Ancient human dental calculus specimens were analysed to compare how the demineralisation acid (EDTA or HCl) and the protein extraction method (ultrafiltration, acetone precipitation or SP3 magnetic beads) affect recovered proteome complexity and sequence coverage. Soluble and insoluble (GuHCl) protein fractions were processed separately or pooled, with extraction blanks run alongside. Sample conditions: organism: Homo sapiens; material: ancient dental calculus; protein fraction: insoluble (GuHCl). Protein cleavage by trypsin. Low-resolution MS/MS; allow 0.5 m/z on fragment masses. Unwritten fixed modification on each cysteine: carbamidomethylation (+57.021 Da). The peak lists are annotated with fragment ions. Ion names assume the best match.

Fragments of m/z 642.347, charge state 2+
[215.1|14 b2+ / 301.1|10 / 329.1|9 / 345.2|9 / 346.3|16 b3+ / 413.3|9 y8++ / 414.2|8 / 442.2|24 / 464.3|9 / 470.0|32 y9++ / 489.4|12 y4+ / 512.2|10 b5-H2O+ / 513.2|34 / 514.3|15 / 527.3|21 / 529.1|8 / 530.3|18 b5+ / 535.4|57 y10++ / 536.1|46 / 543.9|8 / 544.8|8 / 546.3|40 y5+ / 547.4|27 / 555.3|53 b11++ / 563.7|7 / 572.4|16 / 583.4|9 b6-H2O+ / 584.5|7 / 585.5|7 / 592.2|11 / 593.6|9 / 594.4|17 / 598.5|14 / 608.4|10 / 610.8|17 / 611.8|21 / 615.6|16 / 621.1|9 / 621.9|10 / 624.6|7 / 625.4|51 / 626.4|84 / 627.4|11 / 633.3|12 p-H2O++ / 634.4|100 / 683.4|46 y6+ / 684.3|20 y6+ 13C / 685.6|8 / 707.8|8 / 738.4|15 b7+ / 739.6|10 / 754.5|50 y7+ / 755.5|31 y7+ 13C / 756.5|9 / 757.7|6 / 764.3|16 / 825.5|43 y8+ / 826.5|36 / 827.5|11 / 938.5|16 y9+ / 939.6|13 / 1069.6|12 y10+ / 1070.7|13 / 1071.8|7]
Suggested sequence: TIMIAAHGNSLR, almost certain
Modified residues: none
Chemical formula: C54H94N18O16S
Explained intensity: 39%
Stretches of unproven order: T1-I2, N9-L11